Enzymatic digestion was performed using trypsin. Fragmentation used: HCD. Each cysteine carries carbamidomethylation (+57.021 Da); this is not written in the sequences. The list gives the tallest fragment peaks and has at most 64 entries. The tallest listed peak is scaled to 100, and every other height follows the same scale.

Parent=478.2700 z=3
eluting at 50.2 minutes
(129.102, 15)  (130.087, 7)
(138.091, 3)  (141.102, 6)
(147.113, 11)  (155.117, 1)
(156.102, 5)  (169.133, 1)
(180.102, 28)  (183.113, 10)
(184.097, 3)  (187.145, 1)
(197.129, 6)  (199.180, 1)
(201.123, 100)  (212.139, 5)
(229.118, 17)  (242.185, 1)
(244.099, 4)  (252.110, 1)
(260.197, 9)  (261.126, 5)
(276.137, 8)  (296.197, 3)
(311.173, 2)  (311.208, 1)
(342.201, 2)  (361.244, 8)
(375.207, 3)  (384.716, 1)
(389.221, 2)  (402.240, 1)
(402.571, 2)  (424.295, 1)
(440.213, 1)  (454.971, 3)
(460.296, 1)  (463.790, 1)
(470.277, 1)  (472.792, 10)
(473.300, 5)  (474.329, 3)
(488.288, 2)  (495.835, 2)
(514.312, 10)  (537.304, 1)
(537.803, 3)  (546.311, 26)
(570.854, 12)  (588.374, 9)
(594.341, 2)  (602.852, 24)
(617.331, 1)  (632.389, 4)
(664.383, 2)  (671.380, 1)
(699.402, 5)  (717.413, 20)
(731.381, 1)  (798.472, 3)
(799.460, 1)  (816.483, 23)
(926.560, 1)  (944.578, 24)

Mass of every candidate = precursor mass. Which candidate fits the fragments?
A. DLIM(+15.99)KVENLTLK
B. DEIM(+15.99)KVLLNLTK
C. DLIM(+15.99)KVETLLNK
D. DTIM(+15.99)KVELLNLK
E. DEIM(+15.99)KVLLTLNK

A fits best.

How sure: 0.90
Fragment assignments: y1-H2O (129.102); y1-NH3 (130.087); y1 (147.113); a2 (201.123); b2 (229.118); y2-H2O (242.185); y2 (260.197); int. IM(+15.99) (261.126); int. M(+15.99)K (276.137); b3 (342.201); y3 (361.244); int. M(+15.99)KV (375.207); int. IM(+15.99)K (389.221); y10+++ (402.240); y8-H2O++ (463.790); y8++ (472.792); y4 (474.329); int. IM(+15.99)KV (488.288); y9-CH4SO++ (514.312); y9-H2O++ (537.304); y9++ (546.311); y10-CH4SO++ (570.854); y5 (588.374); y10-NH3++ (594.341); y10++ (602.852); b5 (617.331); y6-H2O (699.402); y6 (717.413); y7-H2O (798.472); y7-NH3 (799.460); y7 (816.483); y8-H2O (926.560); y8 (944.578)